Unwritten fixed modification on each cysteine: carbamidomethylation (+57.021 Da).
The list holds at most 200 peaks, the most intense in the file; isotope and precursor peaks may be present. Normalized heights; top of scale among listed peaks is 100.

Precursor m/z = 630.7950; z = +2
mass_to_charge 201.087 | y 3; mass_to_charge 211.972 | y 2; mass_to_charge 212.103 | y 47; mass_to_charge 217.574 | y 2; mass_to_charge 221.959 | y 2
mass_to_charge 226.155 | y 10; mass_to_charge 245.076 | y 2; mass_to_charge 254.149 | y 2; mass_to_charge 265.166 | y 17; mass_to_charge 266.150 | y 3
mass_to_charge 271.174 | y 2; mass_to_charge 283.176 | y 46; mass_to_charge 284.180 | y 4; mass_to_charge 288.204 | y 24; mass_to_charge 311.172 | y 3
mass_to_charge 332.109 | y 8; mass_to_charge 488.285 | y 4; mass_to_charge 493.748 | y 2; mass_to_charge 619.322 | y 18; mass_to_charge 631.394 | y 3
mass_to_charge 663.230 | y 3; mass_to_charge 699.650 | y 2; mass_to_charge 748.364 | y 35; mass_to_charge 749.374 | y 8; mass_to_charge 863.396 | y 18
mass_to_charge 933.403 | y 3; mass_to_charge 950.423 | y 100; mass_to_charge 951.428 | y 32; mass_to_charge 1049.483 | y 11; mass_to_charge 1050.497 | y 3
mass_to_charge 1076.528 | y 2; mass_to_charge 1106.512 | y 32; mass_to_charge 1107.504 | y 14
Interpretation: GPGVSDEMAELR, very likely
Formula: C51H85N15O20S
Precursor error: -4.9 ppm
Bond coverage: 8 of 11
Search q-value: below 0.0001
Neutral mass: 1259.575 Da
Ion assignments:
- int. AE, 201.087
- b3, 212.103
- int. DE, 245.076
- int. PGV, 254.149
- y2-NH3, 271.174
- a4, 283.176
- a4 isotope, 284.180
- y2, 288.204
- b4, 311.172
- int. SDE, 332.109
- y4, 488.285
- y5, 619.322
- y6, 748.364
- y6 isotope, 749.374
- y7, 863.396
- y8-NH3, 933.403
- y8, 950.423
- y8 isotope, 951.428
- y9, 1049.483
- y10, 1106.512

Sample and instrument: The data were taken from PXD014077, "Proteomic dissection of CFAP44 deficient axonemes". The sample was obtained from Leishmania mexicana MHOM/GT/2001/U1103. Sample details: strain: MHOM/GT/2001/U1103 Cas9 T7; material: flagellar skeletons (axonemes) of promastigotes; genotype: parental (Cas9 T7); extract: detergent- and salt-insoluble flagellar skeleton fraction. The protease here was trypsin. Fragment spectra were generated by HCD and measured on Q Exactive.